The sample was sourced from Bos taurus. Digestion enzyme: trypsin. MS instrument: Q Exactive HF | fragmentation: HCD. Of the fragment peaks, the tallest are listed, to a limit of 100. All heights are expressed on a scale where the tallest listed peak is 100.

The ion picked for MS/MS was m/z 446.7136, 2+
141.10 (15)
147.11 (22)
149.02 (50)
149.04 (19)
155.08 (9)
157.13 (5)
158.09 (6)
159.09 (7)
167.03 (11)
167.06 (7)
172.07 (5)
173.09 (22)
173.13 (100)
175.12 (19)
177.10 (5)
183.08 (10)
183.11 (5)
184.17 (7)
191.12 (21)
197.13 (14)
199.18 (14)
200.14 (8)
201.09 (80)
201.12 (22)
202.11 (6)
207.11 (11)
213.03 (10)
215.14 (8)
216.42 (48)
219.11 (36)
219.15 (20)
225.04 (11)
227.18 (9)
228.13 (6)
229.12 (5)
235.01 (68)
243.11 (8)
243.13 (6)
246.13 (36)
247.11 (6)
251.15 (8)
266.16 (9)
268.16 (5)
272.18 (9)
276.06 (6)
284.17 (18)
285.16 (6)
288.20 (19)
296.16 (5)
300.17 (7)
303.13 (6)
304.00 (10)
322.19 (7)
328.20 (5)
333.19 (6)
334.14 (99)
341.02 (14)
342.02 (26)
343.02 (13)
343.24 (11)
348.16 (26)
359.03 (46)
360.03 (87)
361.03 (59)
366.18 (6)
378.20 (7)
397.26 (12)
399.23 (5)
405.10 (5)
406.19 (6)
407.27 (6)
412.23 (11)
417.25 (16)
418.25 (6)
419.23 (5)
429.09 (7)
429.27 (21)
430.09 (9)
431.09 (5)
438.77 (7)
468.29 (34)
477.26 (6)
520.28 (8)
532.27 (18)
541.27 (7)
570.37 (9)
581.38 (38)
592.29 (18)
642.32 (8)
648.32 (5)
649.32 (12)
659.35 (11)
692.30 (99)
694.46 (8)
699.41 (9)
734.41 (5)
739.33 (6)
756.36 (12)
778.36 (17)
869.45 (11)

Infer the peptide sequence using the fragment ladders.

The precursor m/z of 446.7136 at charge 2+ translates to a neutral mass of 891.413 Da.

y ions: C-terminus first, starting mass water plus a proton (19.018):
y1 175.12: +156.10 = R
y2 288.20: +113.08 = L/I
y3 417.25: +129.05 = E
y4 532.27: +115.02 = D
y5 692.30: +160.03 = C(+57.02)
Between the last y ion and the whole peptide (MH+): 200.12 = a gap, perhaps L/I + S, or T + V

These singly charged ions give only part of the sequence: {200.12}C(cam)DELR. L is written for L/I.

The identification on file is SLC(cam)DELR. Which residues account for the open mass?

SL weighs 200.116, for the gap of 200.12.
Its calculated mass is 891.412 Da, and the precursor gives 891.413.

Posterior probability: 0.98
Peak identities:
| m/z | ion |
|---|---|
| 158.09 | y1-NH3 |
| 173.13 | a2 |
| 175.12 | y1 |
| 183.11 | b2-H2O |
| 201.12 | b2 |
| 288.20 | y2 |
| 399.23 | y3-H2O |
| 417.25 | y3 |
| 532.27 | y4 |
| 692.30 | y5 |